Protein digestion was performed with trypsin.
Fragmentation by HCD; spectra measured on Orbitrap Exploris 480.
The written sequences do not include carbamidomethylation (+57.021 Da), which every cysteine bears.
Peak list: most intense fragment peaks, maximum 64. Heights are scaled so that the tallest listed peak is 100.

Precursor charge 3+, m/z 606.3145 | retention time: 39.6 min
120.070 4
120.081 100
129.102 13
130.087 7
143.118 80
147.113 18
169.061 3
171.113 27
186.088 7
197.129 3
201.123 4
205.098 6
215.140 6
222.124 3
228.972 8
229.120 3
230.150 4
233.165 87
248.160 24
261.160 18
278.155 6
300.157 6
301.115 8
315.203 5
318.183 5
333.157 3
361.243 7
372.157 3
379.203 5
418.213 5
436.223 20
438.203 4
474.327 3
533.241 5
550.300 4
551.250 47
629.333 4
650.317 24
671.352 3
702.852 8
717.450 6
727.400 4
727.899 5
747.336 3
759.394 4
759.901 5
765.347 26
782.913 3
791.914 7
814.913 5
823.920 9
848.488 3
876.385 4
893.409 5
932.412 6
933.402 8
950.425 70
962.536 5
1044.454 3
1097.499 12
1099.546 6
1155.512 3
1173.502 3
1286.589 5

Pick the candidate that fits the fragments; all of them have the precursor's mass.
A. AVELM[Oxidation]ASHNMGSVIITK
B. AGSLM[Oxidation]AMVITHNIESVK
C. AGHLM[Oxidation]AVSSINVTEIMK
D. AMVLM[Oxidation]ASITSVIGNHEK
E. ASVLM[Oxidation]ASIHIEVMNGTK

A
Matched b and y fragment ions: 14 for A, 2 for B, 3 for C, 1 for D and 2 for E.

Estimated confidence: 99%
Annotated peaks: 147.113 [y1 +K], 248.160 [y2 +T], 361.243 [y3 +I], 474.327 [y4 +I], 717.450 [y7 +GSV], 848.488 [y8 +M], 962.536 [y9 +N], 550.300 [y10 2+ +H], 629.333 [y12 2+ +AS], 702.852 [y13 2+ +M[Oxidation]], 759.394 [y14 2+ +L], 823.920 [y15 2+ +E], 171.113 [b2 +AV], 300.157 [b3 +E], 129.102 [y1-H2O], 130.087 [y1-NH3], 230.150 [y2-H2O], 727.400 [y14-CH4SO 2+], 791.914 [y15-CH4SO 2+], 814.913 [y15-H2O 2+], 143.118 [a2], 727.899 [y14-CH4SO 2+ isotope], 759.901 [y14 2+ isotope]
Probably co-isolated: IFGQDVDGTMK [z=2] - 261.160 [b2], 278.155 [y2], 318.183 [b3], 379.203 [y3], 436.223 [y4], 551.250 [y5], 650.317 [y6], 765.347 [y7], 893.409 [y8], 950.425 [y9], 1097.499 [y10]